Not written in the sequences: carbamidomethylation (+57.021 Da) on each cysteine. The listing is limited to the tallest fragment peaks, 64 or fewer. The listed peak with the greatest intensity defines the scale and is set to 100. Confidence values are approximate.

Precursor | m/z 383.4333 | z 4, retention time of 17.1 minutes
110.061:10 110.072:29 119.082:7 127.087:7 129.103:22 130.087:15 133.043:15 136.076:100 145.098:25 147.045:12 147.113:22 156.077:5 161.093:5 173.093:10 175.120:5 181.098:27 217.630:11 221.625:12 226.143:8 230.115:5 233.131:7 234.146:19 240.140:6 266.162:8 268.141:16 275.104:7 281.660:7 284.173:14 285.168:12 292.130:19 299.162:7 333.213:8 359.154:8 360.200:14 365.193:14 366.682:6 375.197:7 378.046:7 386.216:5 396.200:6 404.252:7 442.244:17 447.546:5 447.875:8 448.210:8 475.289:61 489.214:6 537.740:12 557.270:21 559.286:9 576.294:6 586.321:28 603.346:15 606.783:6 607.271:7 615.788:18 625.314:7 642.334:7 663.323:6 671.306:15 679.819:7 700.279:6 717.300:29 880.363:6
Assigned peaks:
110.072 → imm. H
129.103 → y1-H2O
130.087 → y1-NH3
133.043 → imm. C(cam)
136.076 → imm. Y
145.098 → a2
147.113 → y1
173.093 → b2
221.625 → y4^2
230.115 → internal TQ
266.162 → y2-H2O
284.173 → y2
285.168 → internal QR
359.154 → y6^2
386.216 → internal TQR
442.244 → y4
489.214 → y8^2
537.740 → y9^2
557.270 → y5
606.783 → y10-H2O^2
607.271 → y10-NH3^2
615.788 → y10^2
671.306 → y11-NH3^2
679.819 → y11^2
700.279 → y6-NH3
717.300 → y6
880.363 → y7
Putative peptide: ATQRPPYCDGTHK - very high, 99%
Molecular formula: C64H99N21O21S
Theoretical neutral mass: 1529.7045 Da
Mass error: -0.3 ppm
Explained intensity: 52%
Stretches of unproven order: A1-T2, G10-T11

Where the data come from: Sample origin: Mus musculus. Sample conditions: material: primary hepatocytes; genotype: liver-specific Cluh knockout. Digestion of the proteins employed trypsin. MS instrument: Q Exactive | fragmentation: HCD.